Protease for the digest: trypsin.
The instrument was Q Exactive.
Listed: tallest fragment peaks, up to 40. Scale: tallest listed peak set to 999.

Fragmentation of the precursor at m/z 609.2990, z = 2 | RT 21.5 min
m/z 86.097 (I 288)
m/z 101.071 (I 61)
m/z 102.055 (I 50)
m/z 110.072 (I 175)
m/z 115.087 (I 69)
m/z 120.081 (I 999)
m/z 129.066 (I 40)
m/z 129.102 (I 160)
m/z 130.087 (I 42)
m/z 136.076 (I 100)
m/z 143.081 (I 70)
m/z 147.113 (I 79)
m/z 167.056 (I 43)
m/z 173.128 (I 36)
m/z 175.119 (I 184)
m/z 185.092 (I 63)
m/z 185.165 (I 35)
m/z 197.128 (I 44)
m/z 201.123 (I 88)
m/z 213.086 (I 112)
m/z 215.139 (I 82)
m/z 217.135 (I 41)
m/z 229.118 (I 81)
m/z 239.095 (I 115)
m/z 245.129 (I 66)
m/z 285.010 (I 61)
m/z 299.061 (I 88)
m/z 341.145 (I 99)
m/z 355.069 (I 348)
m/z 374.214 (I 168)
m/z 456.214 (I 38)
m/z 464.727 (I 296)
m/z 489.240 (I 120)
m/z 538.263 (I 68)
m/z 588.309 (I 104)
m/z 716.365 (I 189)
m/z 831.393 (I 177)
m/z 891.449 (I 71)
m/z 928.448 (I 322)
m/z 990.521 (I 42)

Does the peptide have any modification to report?
No, none.

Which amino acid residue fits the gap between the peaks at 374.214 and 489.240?
Taking the difference yields 115.026, in agreement with aspartate (D), residue mass 115.027.

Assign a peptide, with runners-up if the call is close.
- AAFPDQVDAQR (confidence 0.99)

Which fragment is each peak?
Imm-Q 101.071, a2 115.087, Imm-F 120.081, b2 143.081, y1 175.119, internal PD-CO 185.092, internal PD 213.086, internal FP-CO 217.135, internal FP 245.129, internal PDQ 341.145, y3 374.214, y8-NH3(2+) 456.214, y8(2+) 464.727, y4 489.240, y9(2+) 538.263, y5 588.309, y6 716.365, y7 831.393, y8 928.448

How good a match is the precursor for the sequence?
theoretical_mz=609.2991; error=-0.2 ppm.